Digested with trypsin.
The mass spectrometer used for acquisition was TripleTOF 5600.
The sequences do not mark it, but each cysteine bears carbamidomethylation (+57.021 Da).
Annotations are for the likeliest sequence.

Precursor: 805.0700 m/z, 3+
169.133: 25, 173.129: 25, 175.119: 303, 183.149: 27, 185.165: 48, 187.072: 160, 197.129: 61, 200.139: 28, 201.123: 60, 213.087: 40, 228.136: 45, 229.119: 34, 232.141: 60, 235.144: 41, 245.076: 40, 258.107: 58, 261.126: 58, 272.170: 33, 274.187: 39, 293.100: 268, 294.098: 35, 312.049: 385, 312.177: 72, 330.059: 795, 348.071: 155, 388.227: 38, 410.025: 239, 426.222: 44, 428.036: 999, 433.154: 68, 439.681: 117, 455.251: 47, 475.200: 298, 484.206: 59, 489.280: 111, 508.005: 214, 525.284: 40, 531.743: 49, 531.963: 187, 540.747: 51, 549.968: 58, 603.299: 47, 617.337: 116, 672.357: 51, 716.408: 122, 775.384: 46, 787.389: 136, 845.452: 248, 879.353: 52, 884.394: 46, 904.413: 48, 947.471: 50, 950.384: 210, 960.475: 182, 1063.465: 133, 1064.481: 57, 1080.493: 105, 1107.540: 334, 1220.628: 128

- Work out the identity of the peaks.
  y1 +R 175.119
y2 +G 232.141
y4 +GV 388.227
y5 +T 489.280
y6 +Q 617.337
y7 +V 716.408
y8 +E 845.452
y9 +D 960.475
y10 +F 1107.540
y11 +I 1220.628
b8++ 484.206
b9 +L 1080.493
b9++ 540.747
b7-NH3 879.353
b7-H2O++ 439.681
b8-NH3 950.384
b8-H2O++ 475.200
b9-NH3 1063.465
b9-H2O++ 531.743

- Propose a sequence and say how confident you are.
    QLCDQHNALLIFDEVQTGVGR - 99%